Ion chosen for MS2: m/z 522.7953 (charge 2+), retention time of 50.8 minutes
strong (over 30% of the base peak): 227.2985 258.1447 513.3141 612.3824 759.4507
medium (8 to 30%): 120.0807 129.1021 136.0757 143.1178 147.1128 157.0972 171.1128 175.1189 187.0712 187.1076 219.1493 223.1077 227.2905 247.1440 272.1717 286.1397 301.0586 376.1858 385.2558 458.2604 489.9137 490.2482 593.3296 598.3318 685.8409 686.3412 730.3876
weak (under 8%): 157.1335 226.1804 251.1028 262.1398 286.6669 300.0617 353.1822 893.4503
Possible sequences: {"AN(deam)VFVQLPR": "98%"}
Modified residues: deamidation on N2 | Chemical formula: C48H77N13O13 | Calculated mass: 1043.5764 Da | Matched intensity: 49% | Protein match: Insulin-like growth factor-binding protein complex acid labile subunit (IGFALS, P35858) | Location: 235-243 | Protein's organism: Homo sapiens | Neutral mass: 1043.576 Da | Order not shown by the fragments: A1-N2
Fragment annotation:
- immonium F, 120.0807
- y1, 175.1189
- b2, 187.0712
- int VF-CO, 219.1493
- int VF, 247.1440
- a3, 258.1447
- y2, 272.1717
- b3, 286.1397
- y3, 385.2558
- y4, 513.3141
- y5, 612.3824
- y6, 759.4507

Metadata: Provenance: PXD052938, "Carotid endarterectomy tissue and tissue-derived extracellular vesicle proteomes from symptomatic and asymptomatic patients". Taxonomy: Homo sapiens. Proteins were subjected to digestion with trypsin. The fragmentation method was HCD, and the measurements were made on Orbitrap Exploris 480.